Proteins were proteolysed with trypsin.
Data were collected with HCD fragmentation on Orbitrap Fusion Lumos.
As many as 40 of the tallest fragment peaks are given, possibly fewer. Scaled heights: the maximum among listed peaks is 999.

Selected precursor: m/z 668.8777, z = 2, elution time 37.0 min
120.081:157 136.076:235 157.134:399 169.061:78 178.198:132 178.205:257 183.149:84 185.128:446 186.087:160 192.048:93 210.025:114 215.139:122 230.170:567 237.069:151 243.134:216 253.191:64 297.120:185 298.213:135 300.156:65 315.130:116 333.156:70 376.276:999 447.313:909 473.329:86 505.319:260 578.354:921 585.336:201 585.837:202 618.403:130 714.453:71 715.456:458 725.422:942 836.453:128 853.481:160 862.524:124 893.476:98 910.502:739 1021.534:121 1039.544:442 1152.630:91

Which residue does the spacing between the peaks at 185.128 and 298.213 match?
Delta = 113.085; match: leucine or isoleucine (L/I) (residue mass 113.084).

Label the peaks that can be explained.
376.276 is y1 +K(tmt), 447.313 is y2 +A, 578.354 is y3 +M, 725.422 is y4 +F, 853.481 is y5 +Q, 910.502 is y6 +G, 1039.544 is y7 +E, 1152.630 is y8 +I, 185.128 is b2 +AL, 298.213 is b3 +I, 836.453 is y5-17, 893.476 is y6-17, 1021.534 is y7-18, 157.134 is a2, 186.087 is internal GQ, 215.139 is internal IE-28, 243.134 is internal IE, 297.120 is internal EGQ-18, 300.156 is internal IEG, 315.130 is internal EGQ, 333.156 is internal GQF, 120.081 is immonium F, 230.170 is intact tag

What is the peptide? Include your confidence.
ALIEGQFMAK(tmt)
Reliability: 0.99

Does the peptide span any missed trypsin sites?
The peptide contains none.

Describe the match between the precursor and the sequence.
Calculation gives m/z 668.8785, hence an error of -1.1 ppm.

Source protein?
Xylulose kinase (Xylb, Q3TNA1), residues 425 to 434.